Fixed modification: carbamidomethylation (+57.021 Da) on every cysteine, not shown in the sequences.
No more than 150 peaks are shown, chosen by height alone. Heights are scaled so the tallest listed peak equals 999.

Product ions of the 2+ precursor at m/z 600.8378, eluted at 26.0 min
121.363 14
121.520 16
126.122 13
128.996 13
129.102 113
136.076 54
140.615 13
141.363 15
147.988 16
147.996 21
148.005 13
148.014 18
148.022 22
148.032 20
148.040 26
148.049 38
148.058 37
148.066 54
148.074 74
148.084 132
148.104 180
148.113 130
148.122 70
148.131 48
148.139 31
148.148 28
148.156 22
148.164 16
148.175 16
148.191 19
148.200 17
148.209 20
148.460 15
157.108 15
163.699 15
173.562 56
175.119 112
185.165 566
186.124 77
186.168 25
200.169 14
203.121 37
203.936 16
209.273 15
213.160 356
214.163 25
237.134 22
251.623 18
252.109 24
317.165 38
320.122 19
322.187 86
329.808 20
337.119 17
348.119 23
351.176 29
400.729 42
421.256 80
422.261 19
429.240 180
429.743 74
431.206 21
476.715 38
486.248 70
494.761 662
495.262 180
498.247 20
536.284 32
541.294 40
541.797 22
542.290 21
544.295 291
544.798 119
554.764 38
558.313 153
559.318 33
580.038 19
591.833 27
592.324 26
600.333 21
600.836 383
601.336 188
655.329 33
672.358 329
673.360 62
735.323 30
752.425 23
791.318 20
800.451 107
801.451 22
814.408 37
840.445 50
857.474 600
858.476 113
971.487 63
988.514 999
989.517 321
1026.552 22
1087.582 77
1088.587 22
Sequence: IVMGKNHVFR
Match probability: 99%
Modifications: none
Molecular formula: C54H89N17O12S
Calculated monoisotopic mass: 1199.6597 Da
Precursor error: +1.1 ppm
Matched intensity: 78%
Bond coverage: 9 of 9
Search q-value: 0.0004
Organism: Homo sapiens
Neutral mass: 1199.661 Da
Residues the ladder does not order: none
What each peak is: 988.514 (y8), 494.761 (y8^2), 857.474 (y7), 185.165 (a2), 600.836 (precursor^2), 213.160 (b2), 672.358 (y5), 989.517 (y8 M+1), 544.295 (y9^2), 601.336 (precursor^2 M+1), 429.240 (y7^2), 495.262 (y8^2 M+1), 558.313 (y4), 544.798 (y9^2 M+1), 858.476 (y7 M+1), 175.119 (y1), 800.451 (y6), 322.187 (y2), 421.256 (y3), 186.124 (int. GK), 1087.582 (y9), 429.743 (y7^2 M+1), 486.248 (y8-17^2), 971.487 (y8-17), 673.360 (y5 M+1), 840.445 (y7-17), 400.729 (y6^2), 317.165 (int. MGK), 559.318 (y4 M+1), 655.329 (y5-17), 351.176 (int. NHV), 591.833 (precursor-18^2), 592.324 (precursor-17^2), 214.163 (b2 M+1), 186.168 (a2 M+1), 252.109 (int. NH), 237.134 (int. HV), 1026.552 (b9), 801.451 (y6 M+1), 1088.587 (y9 M+1), 431.206 (int. MGKN), 498.247 (int. NHVF), 422.261 (y3 M+1), 157.108 (y1-18)

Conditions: The sample was digested using trypsin. Tandem mass spectra were obtained on Orbitrap Fusion.